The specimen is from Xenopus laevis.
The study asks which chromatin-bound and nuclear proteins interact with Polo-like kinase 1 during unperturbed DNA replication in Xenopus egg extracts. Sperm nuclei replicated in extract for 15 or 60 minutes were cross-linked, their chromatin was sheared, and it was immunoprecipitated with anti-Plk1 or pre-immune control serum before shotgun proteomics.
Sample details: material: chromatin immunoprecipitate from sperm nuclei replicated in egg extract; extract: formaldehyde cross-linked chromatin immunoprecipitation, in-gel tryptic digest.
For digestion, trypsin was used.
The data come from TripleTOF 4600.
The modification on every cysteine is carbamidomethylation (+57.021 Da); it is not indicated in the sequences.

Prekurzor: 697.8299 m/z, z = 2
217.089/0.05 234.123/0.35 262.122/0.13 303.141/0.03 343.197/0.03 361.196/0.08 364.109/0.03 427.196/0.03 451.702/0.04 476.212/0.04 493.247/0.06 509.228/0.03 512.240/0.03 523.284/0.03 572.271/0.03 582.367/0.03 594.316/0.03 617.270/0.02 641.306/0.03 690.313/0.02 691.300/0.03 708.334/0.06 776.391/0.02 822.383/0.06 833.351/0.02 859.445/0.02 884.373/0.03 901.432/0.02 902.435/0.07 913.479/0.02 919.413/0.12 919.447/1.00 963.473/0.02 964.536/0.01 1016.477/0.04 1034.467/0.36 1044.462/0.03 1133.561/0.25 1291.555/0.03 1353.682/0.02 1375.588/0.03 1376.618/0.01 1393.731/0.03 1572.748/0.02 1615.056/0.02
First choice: NFVDPNNTFGNR
Match confidence: 0.99
Alternatives: nothing close
Modified residues: none; Error: +5.6 ppm; Backbone bonds with an ion: 6 of 11; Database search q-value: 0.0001; Residues whose order the peaks leave open: N1-F2, N7-T8, F9-R12
Peaks accounted for: [(919.45, "y8"), (1034.47, "y9"), (234.12, "a2"), (262.12, "b2"), (493.25, "y4"), (708.33, "y6"), (822.38, "y7"), (476.21, "b4"), (451.70, "y8-NH3++"), (509.23, "y9-NH3++"), (884.37, "b8-H2O"), (901.43, "y8-H2O")]